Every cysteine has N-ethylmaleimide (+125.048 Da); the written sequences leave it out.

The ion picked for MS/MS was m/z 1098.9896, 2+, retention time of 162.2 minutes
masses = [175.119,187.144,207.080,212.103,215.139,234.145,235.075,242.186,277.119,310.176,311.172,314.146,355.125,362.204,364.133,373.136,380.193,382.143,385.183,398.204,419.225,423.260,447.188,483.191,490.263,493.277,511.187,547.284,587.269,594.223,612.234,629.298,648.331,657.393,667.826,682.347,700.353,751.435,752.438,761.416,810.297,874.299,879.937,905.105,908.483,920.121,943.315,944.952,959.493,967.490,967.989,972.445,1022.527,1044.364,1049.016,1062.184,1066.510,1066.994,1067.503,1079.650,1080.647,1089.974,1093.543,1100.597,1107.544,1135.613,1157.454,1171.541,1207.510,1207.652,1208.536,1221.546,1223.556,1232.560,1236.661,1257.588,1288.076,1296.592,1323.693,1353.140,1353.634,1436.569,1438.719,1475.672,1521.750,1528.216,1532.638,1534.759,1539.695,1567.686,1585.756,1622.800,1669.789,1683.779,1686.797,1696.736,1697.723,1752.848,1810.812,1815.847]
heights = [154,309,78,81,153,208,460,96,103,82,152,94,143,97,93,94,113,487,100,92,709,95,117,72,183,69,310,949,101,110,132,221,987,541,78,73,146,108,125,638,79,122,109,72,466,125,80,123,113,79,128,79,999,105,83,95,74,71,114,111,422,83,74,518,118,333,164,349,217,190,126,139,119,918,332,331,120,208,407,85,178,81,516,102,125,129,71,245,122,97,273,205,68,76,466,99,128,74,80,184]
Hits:
  M(ox)SFETM(ox)DSTINFLTGAGQSK [secure, 99%]
Precursor mass error: -3.1 ppm; Order not shown by the fragments: M1-S2, S19-K20
Peak identities: y2 (234.145), y3 (362.204), y4 (419.225), y5 (490.263), y6 (547.284), y7 (648.331), y8 (761.416), y9 (908.483), y10 (1022.527), y11 (1135.613), y12 (1236.661), y13 (1323.693), y14 (1438.719), y15 (1585.756), y16 (1686.797), y17 (1815.847), b2 (235.075), b3 (382.143), b4 (511.187), b5 (612.234), b7 (874.299), b12 (1436.569), y15-CH4SO (1521.750), y16-CH4SO (1622.800), y16-NH3 (1669.789), b3-H2O (364.133), b4-CH4SO (447.188), b5-H2O (594.223), b7-CH4SO (810.297), b8-H2O (943.315), b9-H2O (1044.364), b10-H2O (1157.454), b13-NH3 (1532.638), a2 (207.080), a4 (483.191), precursor-CH4SO++ (1066.994), internal TI-CO (187.144), internal TI (215.139), internal FE (277.119), internal GAGQ (314.146), precursor-CH4SO++ iso1 (1067.503)

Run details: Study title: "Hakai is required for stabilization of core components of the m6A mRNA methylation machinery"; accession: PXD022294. The sample originates from Drosophila melanogaster. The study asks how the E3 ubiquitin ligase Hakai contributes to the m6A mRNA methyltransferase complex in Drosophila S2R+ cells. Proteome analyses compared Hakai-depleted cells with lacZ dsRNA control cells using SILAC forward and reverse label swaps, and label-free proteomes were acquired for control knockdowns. Recorded for this sample: strain: S2R+; material: cells; genotype: control knockdown (lacZ dsRNA). The digestion used trypsin. Instrument = Q Exactive Plus; fragmentation = HCD.